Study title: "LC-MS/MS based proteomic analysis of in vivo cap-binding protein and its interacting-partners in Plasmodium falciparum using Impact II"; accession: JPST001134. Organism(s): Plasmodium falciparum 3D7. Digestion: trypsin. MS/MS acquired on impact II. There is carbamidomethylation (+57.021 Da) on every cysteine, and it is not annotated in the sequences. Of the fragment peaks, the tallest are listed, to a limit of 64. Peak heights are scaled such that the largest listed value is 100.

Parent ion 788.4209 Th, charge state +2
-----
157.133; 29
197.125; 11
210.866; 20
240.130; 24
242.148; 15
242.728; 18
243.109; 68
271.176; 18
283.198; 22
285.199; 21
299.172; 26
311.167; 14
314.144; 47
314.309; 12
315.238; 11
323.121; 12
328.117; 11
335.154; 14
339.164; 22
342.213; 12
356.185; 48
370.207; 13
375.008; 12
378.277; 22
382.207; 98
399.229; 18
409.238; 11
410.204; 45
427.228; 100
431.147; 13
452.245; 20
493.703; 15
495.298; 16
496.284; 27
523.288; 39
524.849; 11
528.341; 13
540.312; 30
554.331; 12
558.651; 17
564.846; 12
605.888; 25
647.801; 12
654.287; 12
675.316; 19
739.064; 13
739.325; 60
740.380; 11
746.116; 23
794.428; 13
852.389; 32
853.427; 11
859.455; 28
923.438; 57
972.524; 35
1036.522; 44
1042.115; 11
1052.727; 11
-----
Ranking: {"LGANAILAISM(ox)AVCR": "90%"}
Modified residues: oxidation on M11
Molecular formula: C66H118N20O20S2
Explained intensity: 43%
Bond coverage: 5 of 14
Peak annotations: 242.148 b3 | 243.109 int. GAN | 299.172 int. NAI | 314.144 int. GANA | 339.164 b4-NH3 | 370.207 int. ANAI | 410.204 b5-NH3 | 427.228 b5 | 523.288 b6-NH3 | 540.312 b6 | 675.316 y6-CH4SO | 739.325 y6 | 923.438 y8 | 972.524 y9-CH4SO | 1036.522 y9